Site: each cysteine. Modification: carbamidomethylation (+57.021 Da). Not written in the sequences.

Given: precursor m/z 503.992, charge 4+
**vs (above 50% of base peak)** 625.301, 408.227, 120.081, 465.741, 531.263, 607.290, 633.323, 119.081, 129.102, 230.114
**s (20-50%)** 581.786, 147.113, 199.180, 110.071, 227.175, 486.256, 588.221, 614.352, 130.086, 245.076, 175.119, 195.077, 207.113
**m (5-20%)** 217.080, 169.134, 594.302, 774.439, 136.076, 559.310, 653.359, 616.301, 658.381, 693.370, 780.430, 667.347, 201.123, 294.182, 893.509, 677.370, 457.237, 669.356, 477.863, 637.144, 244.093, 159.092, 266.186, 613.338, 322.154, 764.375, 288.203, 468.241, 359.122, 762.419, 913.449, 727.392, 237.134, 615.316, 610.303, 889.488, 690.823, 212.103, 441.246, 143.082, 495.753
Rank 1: KLEDFMSTMDANGERIR
Confidence in the match: 99%
Other candidates: none found
PTMs: none
Molecular formula: C83H137N25O29S2
Theoretical neutral mass: 2011.9455 Da
Bonds covered: 9 of 16
Protein match: Spectrin beta chain (Sptbn2, Q68FG2)
Location: 1213-1229
Protein's organism: Mus musculus
Neutral mass: 2011.939 Da
Order not fixed by the main ion series: K1-D4, A11-R15
Assigned peaks:
625.301: y11++
408.227: y7++
120.081: imm(F)
465.741: y8++
531.263: y9++
633.323: b5
581.786: y10++
486.256: b4
245.076: int. ED
175.119: y1
217.080: int. ED-CO
616.301: b5-NH3
613.338: y5-NH3
288.203: y2
468.241: b4-H2O
913.449: y8-NH3
727.392: y6-NH3
615.316: b5-H2O
690.823: y12++

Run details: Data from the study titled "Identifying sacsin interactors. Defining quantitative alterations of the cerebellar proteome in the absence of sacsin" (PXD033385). The study's record names Homo sapiens and Mus musculus. The sample: strain: C57BL/6; material: cerebellum; genotype: wild type; extract: whole tissue lysate (8 M urea); method: Orbitrap Exploris 480. The protease here was trypsin. Peptides were fragmented with HCD.